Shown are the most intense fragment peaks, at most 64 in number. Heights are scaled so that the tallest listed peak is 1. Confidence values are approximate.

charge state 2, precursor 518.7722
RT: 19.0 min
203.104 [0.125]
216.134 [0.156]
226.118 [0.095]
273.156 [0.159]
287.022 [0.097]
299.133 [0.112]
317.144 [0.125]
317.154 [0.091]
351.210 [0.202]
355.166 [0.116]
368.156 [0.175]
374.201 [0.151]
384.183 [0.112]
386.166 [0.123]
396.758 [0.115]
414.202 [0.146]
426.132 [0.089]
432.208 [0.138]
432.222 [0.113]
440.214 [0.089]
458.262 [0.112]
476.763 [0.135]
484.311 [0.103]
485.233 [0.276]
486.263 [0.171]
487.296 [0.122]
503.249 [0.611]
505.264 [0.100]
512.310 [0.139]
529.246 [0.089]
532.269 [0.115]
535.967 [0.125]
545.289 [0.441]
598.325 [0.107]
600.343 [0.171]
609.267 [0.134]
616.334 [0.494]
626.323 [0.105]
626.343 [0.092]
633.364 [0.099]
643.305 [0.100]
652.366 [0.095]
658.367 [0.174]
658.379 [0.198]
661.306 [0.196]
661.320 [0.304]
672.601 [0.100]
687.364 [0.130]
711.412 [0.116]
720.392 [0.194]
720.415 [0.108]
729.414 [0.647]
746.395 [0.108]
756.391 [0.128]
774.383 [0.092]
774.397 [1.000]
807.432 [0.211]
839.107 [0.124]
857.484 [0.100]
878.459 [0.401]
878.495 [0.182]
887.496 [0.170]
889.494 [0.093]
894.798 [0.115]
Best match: SAASSKELLM
How sure: 0.99
Also possible: none found
PTMs: none; Formula: C43H77N11O16S; Monoisotopic mass: 1035.5270 Da; Error: +2.7 ppm; Cleavages seen: 8 of 9; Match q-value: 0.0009; From protein: Elongation factor Ts, mitochondrial (Tsfm, Q9CZR8); Position in protein: 41-50; Taxon: Mus musculus; Measured neutral mass: 1035.530 Da; Residues the ladder does not order: S1-A2
Peak assignments:
203.104 [0.125] ?
216.134 [0.156] ?
226.118 [0.095] ?
273.156 [0.159] ?
287.022 [0.097] ?
299.133 [0.112] b4-H2O
317.144 [0.125] b4
317.154 [0.091] ?
351.210 [0.202] ?
355.166 [0.116] ?
368.156 [0.175] ?
374.201 [0.151] int. ASSK
384.183 [0.112] ?
386.166 [0.123] b5-H2O
396.758 [0.115] ?
414.202 [0.146] ?
426.132 [0.089] ?
432.208 [0.138] int. SSKE
432.222 [0.113] ?
440.214 [0.089] ?
458.262 [0.112] int. SKEL
476.763 [0.135] ?
484.311 [0.103] int. KELL
485.233 [0.276] ?
486.263 [0.171] ?
487.296 [0.122] ?
503.249 [0.611] ?
505.264 [0.100] y4
512.310 [0.139] ?
529.246 [0.089] ?
532.269 [0.115] b6
535.967 [0.125] ?
545.289 [0.441] ?
598.325 [0.107] ?
600.343 [0.171] ?
609.267 [0.134] ?
616.334 [0.494] y5-NH3
626.323 [0.105] ?
626.343 [0.092] ?
633.364 [0.099] y5
643.305 [0.100] b7-H2O
652.366 [0.095] ?
658.367 [0.174] ?
658.379 [0.198] ?
661.306 [0.196] ?
661.320 [0.304] b7
672.601 [0.100] ?
687.364 [0.130] ?
711.412 [0.116] ?
720.392 [0.194] y6
720.415 [0.108] ?
729.414 [0.647] ?
746.395 [0.108] ?
756.391 [0.128] b8-H2O
774.383 [0.092] ?
774.397 [1.000] b8
807.432 [0.211] y7
839.107 [0.124] ?
857.484 [0.100] ?
878.459 [0.401] y8
878.495 [0.182] ?
887.496 [0.170] b9
889.494 [0.093] ?
894.798 [0.115] ?

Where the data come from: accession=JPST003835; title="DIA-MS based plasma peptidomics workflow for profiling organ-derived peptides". The material is from Mus musculus. Experimental condition: material: kidney; extract: endogenous peptide extract. The experiment did not involve protease digestion of the sample. The instrument in this experiment was timsTOF HT.